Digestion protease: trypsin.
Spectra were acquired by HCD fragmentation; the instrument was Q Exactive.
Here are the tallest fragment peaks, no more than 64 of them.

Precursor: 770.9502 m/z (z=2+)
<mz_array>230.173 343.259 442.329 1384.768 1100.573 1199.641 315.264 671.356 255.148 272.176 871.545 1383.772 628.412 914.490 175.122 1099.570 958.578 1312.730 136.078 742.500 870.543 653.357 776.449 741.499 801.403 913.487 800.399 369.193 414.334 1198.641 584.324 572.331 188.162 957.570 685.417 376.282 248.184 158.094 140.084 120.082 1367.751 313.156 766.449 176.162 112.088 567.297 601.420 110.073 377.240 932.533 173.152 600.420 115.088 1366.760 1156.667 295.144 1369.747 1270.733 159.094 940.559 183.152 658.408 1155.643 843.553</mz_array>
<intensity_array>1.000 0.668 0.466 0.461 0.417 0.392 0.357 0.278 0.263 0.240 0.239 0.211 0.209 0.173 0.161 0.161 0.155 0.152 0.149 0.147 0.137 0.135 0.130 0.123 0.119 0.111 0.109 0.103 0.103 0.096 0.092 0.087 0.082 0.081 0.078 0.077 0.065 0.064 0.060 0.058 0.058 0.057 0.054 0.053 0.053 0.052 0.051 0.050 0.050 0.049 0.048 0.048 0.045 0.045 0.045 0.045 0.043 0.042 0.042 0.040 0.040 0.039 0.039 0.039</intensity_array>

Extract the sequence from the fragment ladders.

Neutral precursor mass: 1539.886 Da, from m/z 770.9502 at charge 2+.

The y series goes from the C-terminus, and its starting value is water plus a proton (19.018):
y1 175.122: +156.104 = R
y2 272.176: +97.054 = P
y? 584.324: +312.148 = a gap (residues unknown)
y? 671.356: +87.032 = S
y? 800.399: +129.043 = E
y? 913.487: +113.088 = L/I
y? 1099.570: +186.083 = W
y? 1198.641: +99.071 = V
Going from the last y ion to the whole peptide (MH+): 342.25 = L/I with the terminal +229.16

b series, read from the N-terminus, starting from a proton (1.007):
b1 343.259: +342.252 = L/I with the terminal +229.16
b2 442.329: +99.070 = V
b3 628.412: +186.083 = W
b4 741.499: +113.087 = L/I
b5 870.543: +129.044 = E
b6 957.570: +87.027 = S

Together the steps give [TMT6plex]-LVWLES<gap 312.148>PR, with each open stretch written as its mass. Any L could be I.

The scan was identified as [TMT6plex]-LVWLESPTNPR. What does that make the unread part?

312.148 = PTN (calculated 312.143)
The peptide's calculated mass is 1539.861 Da.

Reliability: high
Peak assignments:
tag ion	230.173
b1	343.259
b2	442.329
a1	315.264
y6	671.356
y2-NH3	255.148
y2	272.176
b3	628.412
y1	175.122
y9	1099.570
b5	870.543
b4	741.499
y8	913.487
y7	800.399
y3-NH3	369.193
a2	414.334
y10	1198.641
y5	584.324
b6	957.570
y1-NH3	158.094
int PTN	313.156
R-NH3 immonium	112.088
y5-NH3	567.297
a3	600.420
int PTN-H2O	295.144
W immonium	159.094